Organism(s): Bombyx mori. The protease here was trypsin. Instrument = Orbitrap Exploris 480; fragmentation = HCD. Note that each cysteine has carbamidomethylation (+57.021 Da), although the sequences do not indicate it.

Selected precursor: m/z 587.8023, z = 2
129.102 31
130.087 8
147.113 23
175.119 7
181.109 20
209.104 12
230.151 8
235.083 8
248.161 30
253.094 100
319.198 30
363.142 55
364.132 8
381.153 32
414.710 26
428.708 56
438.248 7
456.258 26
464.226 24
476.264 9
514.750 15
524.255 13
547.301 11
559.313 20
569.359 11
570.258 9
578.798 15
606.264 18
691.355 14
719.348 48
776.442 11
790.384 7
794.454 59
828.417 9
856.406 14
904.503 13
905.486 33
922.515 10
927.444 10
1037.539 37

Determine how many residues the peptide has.
10 residues in total.

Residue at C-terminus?
Lysine, symbol K.

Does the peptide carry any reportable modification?
No modifications to list.

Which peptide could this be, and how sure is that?
HDQPQLHATK, 0.99

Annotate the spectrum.
y1-H2O 129.102
y1-NH3 130.087
y1 147.113
int HA-CO 181.109
int HA 209.104
y2-H2O 230.151
b2-H2O 235.083
y2 248.161
b2 253.094
y3 319.198
b3-H2O 363.142
b3 381.153
b7^2+ 428.708
y4-H2O 438.248
y4 456.258
b8^2+ 464.226
int PQLH 476.264
b9^2+ 514.750
int PQLHA 547.301
precursor-H2O^2+ 578.798
b5 606.264
a6 691.355
b6 719.348
y7-H2O 776.442
y7 794.454
a7 828.417
b7 856.406
y8-H2O 904.503
y8-NH3 905.486
y8 922.515
b8 927.444
y9 1037.539